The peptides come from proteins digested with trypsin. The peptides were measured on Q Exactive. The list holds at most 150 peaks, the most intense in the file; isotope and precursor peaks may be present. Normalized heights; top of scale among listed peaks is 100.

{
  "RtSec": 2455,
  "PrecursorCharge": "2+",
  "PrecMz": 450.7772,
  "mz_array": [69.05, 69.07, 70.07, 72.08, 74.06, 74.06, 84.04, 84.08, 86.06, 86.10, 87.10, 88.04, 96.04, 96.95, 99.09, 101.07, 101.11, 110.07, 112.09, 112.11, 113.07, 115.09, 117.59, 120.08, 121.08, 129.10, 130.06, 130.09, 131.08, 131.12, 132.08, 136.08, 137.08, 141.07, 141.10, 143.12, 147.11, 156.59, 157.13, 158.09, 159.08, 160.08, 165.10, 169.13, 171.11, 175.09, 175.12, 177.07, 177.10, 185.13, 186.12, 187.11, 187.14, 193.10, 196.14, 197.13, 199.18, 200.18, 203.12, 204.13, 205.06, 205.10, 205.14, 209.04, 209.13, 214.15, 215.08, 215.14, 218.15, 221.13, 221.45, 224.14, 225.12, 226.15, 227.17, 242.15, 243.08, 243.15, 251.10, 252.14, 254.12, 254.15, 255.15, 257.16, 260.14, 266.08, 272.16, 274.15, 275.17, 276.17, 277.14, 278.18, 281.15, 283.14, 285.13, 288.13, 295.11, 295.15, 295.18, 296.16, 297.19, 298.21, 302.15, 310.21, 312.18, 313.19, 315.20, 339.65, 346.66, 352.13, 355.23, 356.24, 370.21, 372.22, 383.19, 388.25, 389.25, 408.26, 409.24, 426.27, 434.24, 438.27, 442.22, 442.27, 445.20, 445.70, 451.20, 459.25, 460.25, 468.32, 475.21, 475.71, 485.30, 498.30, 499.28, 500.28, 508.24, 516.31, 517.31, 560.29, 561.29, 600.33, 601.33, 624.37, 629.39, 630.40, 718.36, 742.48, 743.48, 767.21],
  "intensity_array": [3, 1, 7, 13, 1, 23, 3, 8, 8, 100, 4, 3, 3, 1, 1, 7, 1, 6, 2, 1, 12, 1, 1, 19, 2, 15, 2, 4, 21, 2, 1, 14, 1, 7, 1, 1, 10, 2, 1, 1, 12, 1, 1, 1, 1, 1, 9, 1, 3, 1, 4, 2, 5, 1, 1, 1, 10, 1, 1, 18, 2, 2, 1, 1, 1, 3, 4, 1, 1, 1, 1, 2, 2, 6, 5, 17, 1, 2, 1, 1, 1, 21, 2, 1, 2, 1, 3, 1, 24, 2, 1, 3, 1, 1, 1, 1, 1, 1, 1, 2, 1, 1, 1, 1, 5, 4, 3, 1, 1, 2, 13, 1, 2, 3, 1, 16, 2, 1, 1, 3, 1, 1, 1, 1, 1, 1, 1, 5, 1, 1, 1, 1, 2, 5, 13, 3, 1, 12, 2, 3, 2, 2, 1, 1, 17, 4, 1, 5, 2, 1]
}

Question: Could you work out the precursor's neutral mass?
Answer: The neutral mass is 899.540 Da, from (m/z − 1.00728) × 2.

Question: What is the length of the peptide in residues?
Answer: The peptide has 9 residues.

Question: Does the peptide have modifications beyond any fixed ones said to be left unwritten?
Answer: Nope.

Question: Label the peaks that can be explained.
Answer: 147.11 = y1 +K; 204.13 = y2 +G; 275.17 = y3 +A; 388.25 = y4 +I; 516.31 = y5 +Q; 629.39 = y6 +L; 315.20 = y6 2+; 742.48 = y7 +L; 159.08 = b2 +GT; 272.16 = b3 +L; 129.10 = y1-H2O; 130.09 = y1-NH3; 186.12 = y2-H2O; 187.11 = y2-NH3; 257.16 = y3-H2O; 499.28 = y5-NH3; 141.07 = b2-H2O; 254.15 = b3-H2O; 131.08 = a2; 157.13 = internal IA-CO; 185.13 = internal IA; 187.14 = internal TL-CO; 197.13 = internal TL-H2O; 199.18 = internal LL-CO; 214.15 = internal LQ-CO; 215.14 = internal TL; 227.17 = internal LL; 242.15 = internal LQ; 313.19 = internal QIA; 355.23 = internal LLQ; 370.21 = internal QIAG; 426.27 = internal LQIA; 468.32 = internal LLQI; 74.06 = T immonium; 84.04 = Q-NH3 immonium; 84.08 = K-NH3 immonium; 86.10 = L/I immonium; 101.07 = Q immonium; 101.11 = K immonium; 87.10 = L/I immonium 13C; 132.08 = a2 13C; 160.08 = b2 13C; 200.18 = internal LL-CO 13C; 205.14 = y2 13C; 243.15 = internal LQ 13C; 255.15 = b3-H2O 13C; 276.17 = y3 13C; 356.24 = internal LLQ 13C; 389.25 = y4 13C; 500.28 = y5-NH3 13C; 517.31 = y5 13C; 630.40 = y6 13C

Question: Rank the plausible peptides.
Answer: GTLLQIAGK (prob. 99%)

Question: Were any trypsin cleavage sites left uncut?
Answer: None were missed.